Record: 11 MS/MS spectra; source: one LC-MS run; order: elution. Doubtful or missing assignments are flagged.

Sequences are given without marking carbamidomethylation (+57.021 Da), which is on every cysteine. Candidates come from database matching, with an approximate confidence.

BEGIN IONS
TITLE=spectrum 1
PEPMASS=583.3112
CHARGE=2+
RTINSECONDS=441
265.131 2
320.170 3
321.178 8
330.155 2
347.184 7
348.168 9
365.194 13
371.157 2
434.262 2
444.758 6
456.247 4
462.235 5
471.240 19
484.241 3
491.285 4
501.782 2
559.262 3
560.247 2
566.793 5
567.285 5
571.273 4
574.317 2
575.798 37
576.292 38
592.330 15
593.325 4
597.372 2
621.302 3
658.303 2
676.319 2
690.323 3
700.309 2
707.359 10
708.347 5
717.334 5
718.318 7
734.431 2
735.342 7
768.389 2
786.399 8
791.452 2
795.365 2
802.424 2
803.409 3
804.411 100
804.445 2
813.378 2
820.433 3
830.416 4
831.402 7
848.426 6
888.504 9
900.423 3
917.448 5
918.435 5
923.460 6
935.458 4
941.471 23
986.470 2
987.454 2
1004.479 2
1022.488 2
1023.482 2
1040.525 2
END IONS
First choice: YNPGHLVTHK (fair, 80%) / anything else (speculative, 20%)
Fragment matches:
y5: 597.372
y6: 734.431
y7: 791.452
y8: 888.504
y8(2+): 444.758
y9(2+): 501.782

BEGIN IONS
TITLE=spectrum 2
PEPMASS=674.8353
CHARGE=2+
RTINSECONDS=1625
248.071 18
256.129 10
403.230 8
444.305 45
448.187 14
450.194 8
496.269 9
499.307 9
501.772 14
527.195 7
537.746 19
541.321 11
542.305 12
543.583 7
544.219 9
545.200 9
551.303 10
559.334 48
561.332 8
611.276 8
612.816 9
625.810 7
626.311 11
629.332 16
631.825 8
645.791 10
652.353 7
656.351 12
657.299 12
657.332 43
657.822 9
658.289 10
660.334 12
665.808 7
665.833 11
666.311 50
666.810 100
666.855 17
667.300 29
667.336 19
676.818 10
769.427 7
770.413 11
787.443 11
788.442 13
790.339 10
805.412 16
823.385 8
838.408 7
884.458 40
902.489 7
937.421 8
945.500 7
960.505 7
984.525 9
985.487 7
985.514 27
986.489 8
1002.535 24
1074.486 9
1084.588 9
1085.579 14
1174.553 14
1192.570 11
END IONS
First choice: SCVTNLDDIRR (firm, 98%)
Modifications: only the fixed ones | Theoretical neutral mass: 1347.6565 Da
Fragment matches:
y3: 444.305
y4: 559.334
y6: 787.443
y8: 1002.535
y8(2+): 501.772
y9(2+): 551.303
b2: 248.071
b4: 448.187
b7: 790.339
b10: 1174.553
y4-H2O: 541.321
y4-NH3: 542.305
y5-H2O: 656.351
y5-NH3: 657.332
y6-H2O: 769.427
y6-NH3: 770.413
y7-NH3: 884.458
y8-H2O: 984.525
y8-NH3: 985.514
y9-NH3: 1084.588
b5-H2O: 544.219
b5-NH3: 545.200
b6-H2O: 657.299
b6-NH3: 658.289
precursor-H2O(2+): 665.833

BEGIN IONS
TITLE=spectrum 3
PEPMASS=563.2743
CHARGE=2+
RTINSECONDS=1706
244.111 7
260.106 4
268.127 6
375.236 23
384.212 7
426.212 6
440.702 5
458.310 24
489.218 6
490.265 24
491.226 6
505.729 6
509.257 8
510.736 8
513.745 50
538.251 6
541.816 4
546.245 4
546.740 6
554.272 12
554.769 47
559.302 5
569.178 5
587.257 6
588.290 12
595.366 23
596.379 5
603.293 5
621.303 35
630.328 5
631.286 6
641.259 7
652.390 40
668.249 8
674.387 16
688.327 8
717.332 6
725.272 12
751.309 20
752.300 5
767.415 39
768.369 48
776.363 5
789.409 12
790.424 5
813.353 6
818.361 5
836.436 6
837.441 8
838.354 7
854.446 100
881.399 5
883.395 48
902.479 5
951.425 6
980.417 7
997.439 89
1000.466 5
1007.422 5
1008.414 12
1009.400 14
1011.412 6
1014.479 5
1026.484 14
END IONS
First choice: KNDFMDISR (firm, 99%)
Modifications: none | Theoretical neutral mass: 1124.5284 Da
Fragment matches:
y3: 375.236
y4: 490.265
y5: 621.303
y6: 768.369
y7: 883.395
y8: 997.439
b6: 751.309
b8: 951.425
y5-H2O: 603.293
y8-NH3: 980.417
precursor-H2O(2+): 554.272

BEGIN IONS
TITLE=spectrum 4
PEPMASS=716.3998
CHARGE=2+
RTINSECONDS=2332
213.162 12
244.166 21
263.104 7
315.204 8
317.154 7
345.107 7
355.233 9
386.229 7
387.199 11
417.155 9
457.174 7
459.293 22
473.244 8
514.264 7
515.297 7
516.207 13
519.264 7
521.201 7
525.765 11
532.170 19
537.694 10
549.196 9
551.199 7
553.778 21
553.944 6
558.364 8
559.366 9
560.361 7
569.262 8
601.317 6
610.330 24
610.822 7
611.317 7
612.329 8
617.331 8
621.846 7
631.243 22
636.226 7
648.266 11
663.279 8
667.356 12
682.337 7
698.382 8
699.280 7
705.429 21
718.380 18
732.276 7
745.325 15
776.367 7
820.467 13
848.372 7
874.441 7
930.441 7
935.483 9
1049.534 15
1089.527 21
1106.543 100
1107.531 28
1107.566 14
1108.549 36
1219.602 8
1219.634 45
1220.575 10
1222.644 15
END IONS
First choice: unidentified

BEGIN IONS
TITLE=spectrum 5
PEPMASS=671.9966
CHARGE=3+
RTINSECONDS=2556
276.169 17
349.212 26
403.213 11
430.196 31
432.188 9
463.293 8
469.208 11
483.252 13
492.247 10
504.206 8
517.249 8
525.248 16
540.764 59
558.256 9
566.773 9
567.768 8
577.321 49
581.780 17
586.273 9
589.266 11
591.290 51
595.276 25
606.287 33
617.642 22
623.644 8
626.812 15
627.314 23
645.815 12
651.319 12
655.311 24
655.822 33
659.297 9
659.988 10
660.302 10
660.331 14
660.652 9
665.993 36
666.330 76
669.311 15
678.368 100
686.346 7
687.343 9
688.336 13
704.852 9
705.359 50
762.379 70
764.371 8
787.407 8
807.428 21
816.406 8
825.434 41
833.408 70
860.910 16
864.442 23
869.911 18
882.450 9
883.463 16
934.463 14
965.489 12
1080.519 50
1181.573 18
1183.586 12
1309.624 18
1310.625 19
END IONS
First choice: no confident match

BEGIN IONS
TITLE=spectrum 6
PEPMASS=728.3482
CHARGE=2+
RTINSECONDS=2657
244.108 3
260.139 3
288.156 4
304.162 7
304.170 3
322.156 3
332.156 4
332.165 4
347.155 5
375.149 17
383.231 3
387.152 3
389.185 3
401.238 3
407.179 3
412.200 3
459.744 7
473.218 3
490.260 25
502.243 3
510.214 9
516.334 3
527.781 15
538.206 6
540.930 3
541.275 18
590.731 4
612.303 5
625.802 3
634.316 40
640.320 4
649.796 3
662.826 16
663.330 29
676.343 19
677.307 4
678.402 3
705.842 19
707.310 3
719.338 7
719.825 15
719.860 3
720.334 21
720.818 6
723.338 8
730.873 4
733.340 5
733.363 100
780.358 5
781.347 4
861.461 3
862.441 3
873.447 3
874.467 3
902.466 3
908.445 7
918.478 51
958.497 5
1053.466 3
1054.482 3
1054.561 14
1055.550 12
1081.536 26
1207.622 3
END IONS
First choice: not identified

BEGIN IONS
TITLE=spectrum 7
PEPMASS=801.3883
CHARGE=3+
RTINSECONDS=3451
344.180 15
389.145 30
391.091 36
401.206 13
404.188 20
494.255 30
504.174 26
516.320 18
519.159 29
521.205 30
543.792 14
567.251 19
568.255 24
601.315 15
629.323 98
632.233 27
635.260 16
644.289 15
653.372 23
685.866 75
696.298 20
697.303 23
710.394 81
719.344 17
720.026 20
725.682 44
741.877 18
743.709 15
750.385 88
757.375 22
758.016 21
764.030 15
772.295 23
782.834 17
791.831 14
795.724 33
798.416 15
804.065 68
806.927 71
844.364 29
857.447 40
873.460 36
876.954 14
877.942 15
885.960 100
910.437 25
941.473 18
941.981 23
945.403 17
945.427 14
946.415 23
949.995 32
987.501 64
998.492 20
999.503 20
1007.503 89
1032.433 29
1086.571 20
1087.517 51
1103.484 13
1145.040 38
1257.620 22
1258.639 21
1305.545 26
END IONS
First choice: no reliable match

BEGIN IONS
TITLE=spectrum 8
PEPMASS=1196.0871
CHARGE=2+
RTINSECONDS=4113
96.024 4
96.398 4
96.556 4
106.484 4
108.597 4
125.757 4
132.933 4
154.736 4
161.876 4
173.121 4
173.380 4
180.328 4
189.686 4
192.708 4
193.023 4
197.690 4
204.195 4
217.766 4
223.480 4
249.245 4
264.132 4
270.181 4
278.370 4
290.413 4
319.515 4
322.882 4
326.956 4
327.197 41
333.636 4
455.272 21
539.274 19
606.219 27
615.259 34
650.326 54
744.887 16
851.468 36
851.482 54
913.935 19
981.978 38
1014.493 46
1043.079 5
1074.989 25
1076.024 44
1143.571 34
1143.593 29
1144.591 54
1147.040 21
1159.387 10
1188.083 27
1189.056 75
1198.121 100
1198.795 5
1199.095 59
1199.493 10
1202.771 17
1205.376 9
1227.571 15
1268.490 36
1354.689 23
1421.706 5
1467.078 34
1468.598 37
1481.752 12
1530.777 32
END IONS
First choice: unassigned

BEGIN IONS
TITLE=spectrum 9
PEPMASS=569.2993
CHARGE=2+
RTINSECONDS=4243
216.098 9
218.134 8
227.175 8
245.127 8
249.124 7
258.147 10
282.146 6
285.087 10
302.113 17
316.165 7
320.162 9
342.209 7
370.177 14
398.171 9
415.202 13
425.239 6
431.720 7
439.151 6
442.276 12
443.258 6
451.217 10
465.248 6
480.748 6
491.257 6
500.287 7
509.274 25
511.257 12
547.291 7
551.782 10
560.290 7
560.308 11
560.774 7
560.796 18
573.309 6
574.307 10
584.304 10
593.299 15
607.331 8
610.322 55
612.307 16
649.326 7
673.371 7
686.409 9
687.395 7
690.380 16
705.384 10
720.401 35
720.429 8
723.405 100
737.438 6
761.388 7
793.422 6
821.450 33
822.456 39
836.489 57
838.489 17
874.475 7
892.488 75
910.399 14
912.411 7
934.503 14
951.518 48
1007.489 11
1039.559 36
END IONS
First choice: WDLLTFSQK (good, 95%)
Modifications: none | Theoretical neutral mass: 1136.5866 Da
Fragment matches:
y4: 509.274
y5: 610.322
y6: 723.405
y7: 836.489
y8: 951.518
b2: 302.113
b3: 415.202
y2-NH3: 258.147
y4-H2O: 491.257
y5-NH3: 593.299
precursor-NH3(2+): 560.796

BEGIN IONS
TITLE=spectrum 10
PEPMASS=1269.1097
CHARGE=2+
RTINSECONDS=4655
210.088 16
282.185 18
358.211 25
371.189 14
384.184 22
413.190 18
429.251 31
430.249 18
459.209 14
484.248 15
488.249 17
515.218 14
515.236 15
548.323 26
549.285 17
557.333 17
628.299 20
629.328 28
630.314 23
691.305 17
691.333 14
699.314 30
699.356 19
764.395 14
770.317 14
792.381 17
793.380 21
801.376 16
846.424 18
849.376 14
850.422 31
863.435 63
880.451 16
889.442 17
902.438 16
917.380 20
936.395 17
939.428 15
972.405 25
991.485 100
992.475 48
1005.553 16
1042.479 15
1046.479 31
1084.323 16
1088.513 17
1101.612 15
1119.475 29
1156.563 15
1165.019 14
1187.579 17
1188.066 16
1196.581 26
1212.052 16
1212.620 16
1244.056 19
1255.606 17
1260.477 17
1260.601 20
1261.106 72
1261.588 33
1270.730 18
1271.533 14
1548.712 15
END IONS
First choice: unidentified

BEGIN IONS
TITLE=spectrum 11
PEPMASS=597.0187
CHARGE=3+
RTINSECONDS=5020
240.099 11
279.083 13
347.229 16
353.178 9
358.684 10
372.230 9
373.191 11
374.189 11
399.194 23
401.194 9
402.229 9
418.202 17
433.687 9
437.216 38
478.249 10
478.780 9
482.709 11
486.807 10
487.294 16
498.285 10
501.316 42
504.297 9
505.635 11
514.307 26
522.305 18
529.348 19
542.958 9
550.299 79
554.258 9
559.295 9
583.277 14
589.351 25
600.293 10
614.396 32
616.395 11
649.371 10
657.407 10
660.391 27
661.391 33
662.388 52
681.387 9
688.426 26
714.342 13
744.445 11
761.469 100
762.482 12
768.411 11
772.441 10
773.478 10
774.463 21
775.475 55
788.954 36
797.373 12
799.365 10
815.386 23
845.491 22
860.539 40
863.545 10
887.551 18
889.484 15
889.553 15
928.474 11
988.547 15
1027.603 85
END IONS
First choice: unknown

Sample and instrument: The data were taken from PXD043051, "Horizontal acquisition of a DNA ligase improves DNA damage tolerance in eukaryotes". The origin of the sample is Adineta vaga. Recorded for this sample: material: whole animal soluble protein extract. The protease here was trypsin. The experiment used timsTOF Pro as its mass spectrometer.